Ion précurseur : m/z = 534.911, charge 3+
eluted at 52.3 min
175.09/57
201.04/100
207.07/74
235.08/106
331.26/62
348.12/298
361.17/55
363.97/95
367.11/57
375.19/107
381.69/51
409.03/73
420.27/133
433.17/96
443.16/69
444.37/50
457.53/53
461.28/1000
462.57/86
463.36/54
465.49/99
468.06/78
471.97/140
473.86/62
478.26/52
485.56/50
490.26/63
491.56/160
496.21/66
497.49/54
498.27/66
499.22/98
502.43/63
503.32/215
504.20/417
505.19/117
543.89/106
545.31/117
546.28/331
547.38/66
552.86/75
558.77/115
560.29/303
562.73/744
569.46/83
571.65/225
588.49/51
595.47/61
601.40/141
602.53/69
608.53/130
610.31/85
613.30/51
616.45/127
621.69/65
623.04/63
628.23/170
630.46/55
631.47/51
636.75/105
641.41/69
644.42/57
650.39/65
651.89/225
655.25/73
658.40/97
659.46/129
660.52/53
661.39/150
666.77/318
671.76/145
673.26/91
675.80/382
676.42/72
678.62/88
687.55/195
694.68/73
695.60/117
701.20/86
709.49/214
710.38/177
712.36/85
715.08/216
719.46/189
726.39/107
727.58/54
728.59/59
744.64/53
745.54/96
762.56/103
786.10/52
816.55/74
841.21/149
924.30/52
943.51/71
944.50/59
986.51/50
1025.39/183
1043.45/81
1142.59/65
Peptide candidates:
- FSMDC[+57.0215]AETTVLSNK | high
Modifications: carbamidomethylation on C5 | Formula: C66H107N17O25S2 | Cleavages seen: 7 of 13 | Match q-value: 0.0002 | Observed mass: 1601.711 Da
Ions assigned: a_2 (207.07); b_2 (235.08); y_3 (348.12); y_7++ (381.69); y_4 (461.28); b_8-H2O++ (462.57); b_8++ (471.97); y_5 (560.29); b_10-H2O++ (562.73); b_10++ (571.65); b_11++ (628.23); y_6 (661.39); b_12++ (671.76); y_12-H2O++ (675.80); b_7 (841.21); b_8-H2O (924.30); b_9 (1043.45)

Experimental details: The study covers Mus musculus and Rattus norvegicus. Proteolytic enzyme: trypsin. Fragmentation method: CID. Expect fragment mass errors of up to 0.5 m/z.